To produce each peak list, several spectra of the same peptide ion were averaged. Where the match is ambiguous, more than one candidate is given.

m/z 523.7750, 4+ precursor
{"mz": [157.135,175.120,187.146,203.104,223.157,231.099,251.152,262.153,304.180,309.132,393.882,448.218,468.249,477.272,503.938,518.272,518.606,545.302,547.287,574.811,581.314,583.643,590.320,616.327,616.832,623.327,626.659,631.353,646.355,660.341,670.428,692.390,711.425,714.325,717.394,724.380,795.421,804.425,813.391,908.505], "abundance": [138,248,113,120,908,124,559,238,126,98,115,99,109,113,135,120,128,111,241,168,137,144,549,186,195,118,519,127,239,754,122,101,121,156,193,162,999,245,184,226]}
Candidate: LTEDRFVSQGELVRDTAR
Est. probability: 90%
Modifications: none; Molecular formula: C88H146N28O31; Calculated monoisotopic mass: 2091.0709 Da; Matched intensity: 25%; Bond coverage: 6 of 17; Source protein: HTH-type transcriptional repressor AllR (allR, P0ACN4); Protein positions: 242-259; Taxon: Escherichia coli; Stretches of unproven order: R5-V7, S8-A17
Annotated peaks:
| m/z | ion |
|---|---|
| 660.34 | y17(3+) |
| 626.66 | y16(3+) |
| 175.12 | y1 |
| 616.83 | y11(2+) 13C |
| 616.33 | y11(2+) |
| 583.64 | y15(3+) |
| 518.27 | int. DRFV |
| 187.15 | a2 |
| 545.30 | y14(3+) |

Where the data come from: Species sampled: Escherichia coli. Fragmented using HCD.